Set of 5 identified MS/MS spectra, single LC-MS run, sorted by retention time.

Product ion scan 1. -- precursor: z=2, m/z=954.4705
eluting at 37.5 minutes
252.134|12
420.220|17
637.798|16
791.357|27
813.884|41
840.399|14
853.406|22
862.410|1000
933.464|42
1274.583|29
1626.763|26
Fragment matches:
- 252.134: internal-PPG
- 420.220: y4
- 637.798: y12(2+)
- 813.884: y16(2+)
- 853.406: y17-H2O(2+)
- 862.410: y17(2+)
- 933.464: y9
- 1274.583: y12
- 1626.763: y16
ID: ALPPGPTPEDSPSLETGSR (prob. 0.90)
Theoretical neutral mass: 1906.9272 Da; Backbone bonds with an ion: 5 of 18; Precursor neutral mass: 1906.926 Da

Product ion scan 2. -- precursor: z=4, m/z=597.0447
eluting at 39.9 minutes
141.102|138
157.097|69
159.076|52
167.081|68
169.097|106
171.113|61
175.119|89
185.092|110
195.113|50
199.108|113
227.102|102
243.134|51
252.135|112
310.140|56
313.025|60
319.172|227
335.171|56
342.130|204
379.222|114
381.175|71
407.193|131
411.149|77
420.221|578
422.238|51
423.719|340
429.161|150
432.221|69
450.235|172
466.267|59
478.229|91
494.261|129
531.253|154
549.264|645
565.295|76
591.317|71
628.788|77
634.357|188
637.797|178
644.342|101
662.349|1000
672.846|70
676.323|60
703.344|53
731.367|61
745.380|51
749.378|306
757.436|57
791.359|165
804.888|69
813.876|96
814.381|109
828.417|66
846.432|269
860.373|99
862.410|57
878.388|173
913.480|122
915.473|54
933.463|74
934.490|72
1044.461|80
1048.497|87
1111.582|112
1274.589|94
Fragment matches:
- 141.102: a2
- 157.097: internal-SP-CO
- 159.076: internal-TG
- 167.081: internal-SP-H2O
- 169.097: b2
- 171.113: internal-PT-CO
- 175.119: y1
- 185.092: internal-SP
- 195.113: internal-PP
- 199.108: internal-PT
- 227.102: internal-PE
- 243.134: internal-LE
- 252.135: internal-PPG
- 310.140: internal-PPD
- 319.172: y3
- 342.130: internal-PED
- 381.175: internal-PPDA
- 407.193: internal-PPPD
- 420.221: y4
- 423.719: y8(2+)
- 429.161: internal-PEDS
- 450.235: a5
- 478.229: b5
- 494.261: internal-PPDAL
- 531.253: b6-H2O
- 549.264: b6
- 591.317: internal-PPPDAL
- 628.788: y12-H2O(2+)
- 634.357: a7
- 637.797: y12(2+)
- 644.342: b7-H2O
- 662.349: b7
- 731.367: y7-H2O
- 749.378: y7
- 813.876: y16(2+)
- 814.381: y16(2+) isotope
- 828.417: y8-H2O
- 846.432: y8
- 862.410: y17(2+)
- 913.480: b10
- 933.463: y9
- 1048.497: y10
- 1111.582: b12
- 1274.589: y12
ID: APPPDALPPGPTPEDSPSLETGSR (prob. 0.99)
Theoretical neutral mass: 2384.1496 Da; Backbone bonds with an ion: 14 of 23; Precursor neutral mass: 2384.150 Da

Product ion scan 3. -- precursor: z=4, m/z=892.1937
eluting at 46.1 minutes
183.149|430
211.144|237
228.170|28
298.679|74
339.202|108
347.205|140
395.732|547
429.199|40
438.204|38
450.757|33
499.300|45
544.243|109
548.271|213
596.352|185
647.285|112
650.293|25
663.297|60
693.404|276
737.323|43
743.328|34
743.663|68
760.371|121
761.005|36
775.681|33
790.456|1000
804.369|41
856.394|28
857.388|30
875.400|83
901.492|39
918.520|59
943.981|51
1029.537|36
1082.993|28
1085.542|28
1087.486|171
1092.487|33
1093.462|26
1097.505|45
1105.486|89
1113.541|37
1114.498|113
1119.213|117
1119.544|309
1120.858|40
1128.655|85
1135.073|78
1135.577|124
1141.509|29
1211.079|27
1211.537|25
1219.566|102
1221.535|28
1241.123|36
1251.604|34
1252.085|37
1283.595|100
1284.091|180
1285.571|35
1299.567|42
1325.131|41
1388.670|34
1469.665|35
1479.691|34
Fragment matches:
- 183.149: a2
- 211.144: b2
- 298.679: y5(2+)
- 339.202: internal-PLQ
- 347.205: y6(2+)
- 395.732: y7(2+)
- 499.300: y4
- 596.352: y5
- 693.404: y6
- 790.456: y7
- 901.492: y8-NH3
- 918.520: y8
- 943.981: y16(2+)
- 1085.542: b12
- 1119.213: y32(3+)
- 1119.544: y32(3+) isotope
- 1128.655: y10
- 1135.073: y20(2+)
- 1135.577: y20(2+) isotope
- 1219.566: b24(2+)
- 1241.123: y22(2+)
- 1388.670: b27(2+)
ID: PLPGPGSPSHSAPDPDGLPHFM[+15.9949]ETPLQPPPPVQR (prob. 0.90)
Theoretical neutral mass: 3564.7460 Da; Backbone bonds with an ion: 10 of 33; Precursor neutral mass: 3564.746 Da

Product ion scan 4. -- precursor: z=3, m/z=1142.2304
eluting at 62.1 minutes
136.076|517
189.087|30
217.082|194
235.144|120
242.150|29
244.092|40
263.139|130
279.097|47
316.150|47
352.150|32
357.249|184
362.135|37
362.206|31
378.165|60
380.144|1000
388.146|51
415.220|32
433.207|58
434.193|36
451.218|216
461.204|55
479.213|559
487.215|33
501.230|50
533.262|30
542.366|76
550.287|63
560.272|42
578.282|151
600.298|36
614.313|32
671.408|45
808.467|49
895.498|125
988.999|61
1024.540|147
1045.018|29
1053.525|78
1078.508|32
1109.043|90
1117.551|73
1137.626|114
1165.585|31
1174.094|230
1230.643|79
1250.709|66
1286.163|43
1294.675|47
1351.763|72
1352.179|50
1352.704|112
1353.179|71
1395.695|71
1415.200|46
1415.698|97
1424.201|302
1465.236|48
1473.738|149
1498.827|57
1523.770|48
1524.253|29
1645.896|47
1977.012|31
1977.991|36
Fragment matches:
- 136.076: imm. Y
- 189.087: a2
- 217.082: b2
- 235.144: internal-YV-CO
- 242.150: internal-QI
- 244.092: internal-DQ
- 263.139: internal-YV
- 279.097: internal-DY
- 352.150: a3
- 357.249: y3
- 362.135: b3-H2O
- 362.206: internal-YVV
- 378.165: internal-DYV
- 380.144: b3
- 388.146: internal-GSDQ
- 451.218: a4
- 461.204: b4-H2O
- 479.213: b4
- 542.366: y5
- 550.287: a5
- 560.272: b5-H2O
- 578.282: b5
- 671.408: y6
- 808.467: y7
- 895.498: y8
- 988.999: y17(2+)
- 1024.540: y9
- 1045.018: y18-NH3(2+)
- 1053.525: y18(2+)
- 1078.508: b10
- 1109.043: y19-NH3(2+)
- 1117.551: y19(2+)
- 1137.626: y10
- 1165.585: y20-NH3(2+)
- 1174.094: y20(2+)
- 1230.643: y21(2+)
- 1250.709: y11
- 1286.163: y22-NH3(2+)
- 1294.675: y22(2+)
- 1351.763: y12
- 1352.179: y23(2+)
- 1395.695: y24(2+)
- 1415.200: y25-H2O(2+)
- 1415.698: y25-NH3(2+)
- 1424.201: y25(2+)
- 1465.236: y26-NH3(2+)
- 1473.738: y26(2+)
- 1498.827: y13
- 1645.896: y14
- 1977.012: y17
ID: TDYVVGSDQILQESEDFFTLIESHEGKPLK (prob. 0.99)
Theoretical neutral mass: 3423.6722 Da; Backbone bonds with an ion: 23 of 29; Precursor neutral mass: 3423.669 Da

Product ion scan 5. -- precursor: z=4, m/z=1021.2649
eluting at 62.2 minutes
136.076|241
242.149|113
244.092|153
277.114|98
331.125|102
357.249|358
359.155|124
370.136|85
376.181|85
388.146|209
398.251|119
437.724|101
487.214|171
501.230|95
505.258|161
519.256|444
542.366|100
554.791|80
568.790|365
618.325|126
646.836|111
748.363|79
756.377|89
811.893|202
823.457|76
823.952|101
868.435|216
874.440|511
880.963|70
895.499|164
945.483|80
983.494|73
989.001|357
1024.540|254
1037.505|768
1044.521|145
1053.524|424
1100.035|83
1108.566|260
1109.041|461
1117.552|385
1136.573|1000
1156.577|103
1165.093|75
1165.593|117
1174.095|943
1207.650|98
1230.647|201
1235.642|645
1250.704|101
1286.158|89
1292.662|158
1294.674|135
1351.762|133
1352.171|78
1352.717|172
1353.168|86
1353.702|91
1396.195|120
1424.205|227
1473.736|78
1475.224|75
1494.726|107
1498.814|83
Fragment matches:
- 136.076: imm. Y
- 242.149: b3
- 244.092: internal-DQ
- 331.125: internal-SDQ
- 357.249: y3
- 359.155: internal-VGSD
- 388.146: internal-GSDQ
- 398.251: b4
- 437.724: b8(2+)
- 519.256: b9(2+)
- 542.366: y5
- 568.790: b10(2+)
- 618.325: b11(2+)
- 646.836: b12(2+)
- 811.893: b15(2+)
- 823.457: y14(2+)
- 823.952: y14(2+) isotope
- 868.435: b16(2+)
- 874.440: b8
- 880.963: y15(2+)
- 895.499: y8
- 945.483: y16(2+)
- 989.001: b18(2+)
- 1024.540: y9
- 1037.505: b9
- 1044.521: b19-H2O(2+)
- 1053.524: b19(2+)
- 1109.041: y19-NH3(2+)
- 1117.552: y19(2+)
- 1136.573: b10
- 1165.093: y20-H2O(2+)
- 1165.593: y20-H2O(2+) isotope
- 1174.095: y20(2+)
- 1207.650: a11
- 1235.642: b11
- 1250.704: y11
- 1286.158: y22-NH3(2+)
- 1292.662: b12
- 1294.674: y22(2+)
- 1351.762: y12
- 1352.171: y23(2+)
- 1424.205: y25(2+)
- 1473.736: y26(2+)
- 1494.726: b14
- 1498.814: y13
ID: AGLRPYTDYVVGSDQILQESEDFFTLIESHEGKPLK (prob. 0.99)
Theoretical neutral mass: 4081.0320 Da; Backbone bonds with an ion: 24 of 35; Precursor neutral mass: 4081.030 Da

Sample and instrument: The biological material was derived from Homo sapiens. The technique used to fragment the peptides was HCD.